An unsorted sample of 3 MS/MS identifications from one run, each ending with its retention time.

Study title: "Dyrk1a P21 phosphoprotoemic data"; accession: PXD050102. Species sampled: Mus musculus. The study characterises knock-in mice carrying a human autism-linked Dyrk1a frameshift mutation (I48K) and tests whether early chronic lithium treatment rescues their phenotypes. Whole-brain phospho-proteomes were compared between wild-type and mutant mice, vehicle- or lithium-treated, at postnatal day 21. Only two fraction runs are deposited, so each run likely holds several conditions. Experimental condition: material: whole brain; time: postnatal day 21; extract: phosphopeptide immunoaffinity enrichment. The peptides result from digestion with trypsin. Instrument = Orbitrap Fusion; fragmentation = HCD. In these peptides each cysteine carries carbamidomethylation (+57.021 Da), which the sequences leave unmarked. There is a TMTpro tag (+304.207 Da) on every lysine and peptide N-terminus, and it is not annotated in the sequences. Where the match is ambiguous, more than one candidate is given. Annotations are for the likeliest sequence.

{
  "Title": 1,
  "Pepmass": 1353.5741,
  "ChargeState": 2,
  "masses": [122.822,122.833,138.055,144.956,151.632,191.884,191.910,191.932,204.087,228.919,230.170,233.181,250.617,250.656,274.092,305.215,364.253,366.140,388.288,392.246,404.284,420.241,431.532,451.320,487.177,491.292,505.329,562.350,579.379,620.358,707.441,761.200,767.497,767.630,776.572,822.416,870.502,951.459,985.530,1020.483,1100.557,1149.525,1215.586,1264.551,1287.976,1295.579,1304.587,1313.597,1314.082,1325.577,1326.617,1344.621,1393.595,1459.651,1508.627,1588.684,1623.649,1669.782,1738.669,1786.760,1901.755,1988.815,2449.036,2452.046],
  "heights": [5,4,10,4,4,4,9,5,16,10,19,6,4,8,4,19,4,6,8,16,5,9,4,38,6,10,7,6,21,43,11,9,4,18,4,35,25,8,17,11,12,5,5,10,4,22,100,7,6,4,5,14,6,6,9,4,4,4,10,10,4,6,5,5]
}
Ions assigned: intact tag 305.22; a_1 364.25; b_1 392.25; y_1 451.32; b_2 505.33; y_2-NH3 562.35; y_2 579.38; b_3 620.36; y_3 707.44; b_5 822.42; y_4 870.50; b_6 951.46; y_5 985.53; b_7-H3PO4 1020.48; y_6 1100.56; b_8-H3PO4 1149.53; y_7 1215.59; b_9-H3PO4 1264.55; prec-H3PO4^2+ 1304.59; y_8-H2O 1326.62; y_8 1344.62; b_10-H3PO4 1393.60; y_9 1459.65; b_11-H3PO4 1508.63; y_10 1588.68; b_12-H3PO4 1623.65; b_13-H3PO4 1738.67; y_12-H3PO4 1786.76; y_14-H3PO4 1988.82
Proposed peptide: SLDSDES[Phospho]EDEDDDYQQK
Confidence in the match: high, 99%
Eluted at 68.2 min

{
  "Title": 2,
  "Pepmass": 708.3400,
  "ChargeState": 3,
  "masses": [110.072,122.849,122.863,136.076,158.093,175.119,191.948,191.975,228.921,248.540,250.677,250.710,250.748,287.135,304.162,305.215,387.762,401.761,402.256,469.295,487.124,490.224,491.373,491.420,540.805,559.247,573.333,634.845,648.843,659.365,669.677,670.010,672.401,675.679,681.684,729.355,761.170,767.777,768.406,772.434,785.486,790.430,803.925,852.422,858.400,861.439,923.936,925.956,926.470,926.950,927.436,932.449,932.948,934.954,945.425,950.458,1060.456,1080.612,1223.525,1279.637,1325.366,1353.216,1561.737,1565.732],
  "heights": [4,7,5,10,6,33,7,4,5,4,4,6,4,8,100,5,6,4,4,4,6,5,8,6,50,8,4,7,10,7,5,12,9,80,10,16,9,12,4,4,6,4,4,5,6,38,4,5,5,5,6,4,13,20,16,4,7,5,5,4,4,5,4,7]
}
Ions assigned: immonium Y 136.08; y_1-NH3 158.09; y_1 175.12; y_2-NH3 287.14; y_2 304.16; intact tag 305.22; b_4^2+ 401.76; y_4 490.22; b_6^2+ 540.81; y_5-H3PO4 559.25; b_2-NH3 573.33; b_8^2+ 648.84; b_3-NH3 672.40; prec-H3PO4^3+ 675.68; y_7-H3PO4 729.36; b_11-H3PO4^2+ 768.41; b_4-NH3 785.49; b_12-H3PO4^2+ 803.93; y_8-H3PO4 858.40; b_13-H3PO4^2+ 861.44; b_14-H3PO4^2+ 925.96; y_9-H3PO4 945.43; y_10-H3PO4 1060.46; b_6 1080.61; y_11-H3PO4 1223.53; b_8-NH3 1279.64
Proposed peptide: REVLYDSEGLS[Phospho]ADER
Confidence in the match: high, 99%
Eluted at 63.1 min

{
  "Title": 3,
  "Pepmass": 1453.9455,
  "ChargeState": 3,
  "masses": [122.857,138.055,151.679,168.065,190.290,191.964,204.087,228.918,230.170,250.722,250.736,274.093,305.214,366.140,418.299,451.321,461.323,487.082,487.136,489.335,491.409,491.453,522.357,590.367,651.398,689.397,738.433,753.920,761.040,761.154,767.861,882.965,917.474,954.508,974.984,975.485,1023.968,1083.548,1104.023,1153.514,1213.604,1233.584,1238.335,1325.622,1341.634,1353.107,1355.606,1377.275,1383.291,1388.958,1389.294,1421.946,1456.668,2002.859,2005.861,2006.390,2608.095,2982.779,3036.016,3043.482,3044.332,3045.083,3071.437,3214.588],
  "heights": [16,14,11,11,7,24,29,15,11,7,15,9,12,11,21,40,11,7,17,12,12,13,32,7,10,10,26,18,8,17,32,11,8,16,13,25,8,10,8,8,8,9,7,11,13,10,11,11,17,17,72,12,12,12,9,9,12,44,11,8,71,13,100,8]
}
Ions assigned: intact tag 305.21; b_1 418.30; y_1 451.32; b_3^2+ 461.32; b_2 489.34; y_2 522.36; b_5^2+ 590.37; y_3 651.40; b_7-H3PO4^2+ 689.40; y_4 738.43; b_8-H3PO4^2+ 753.92; b_10-H3PO4^2+ 882.97; y_6 954.51; y_7 1083.55; y_9 1341.63; y_10 1456.67
Proposed peptide: IAKEEES[Phospho]EEES[Phospho]NEEEEEDDEEESESEAK
Confidence in the match: high, 99%
Eluted at 79.8 min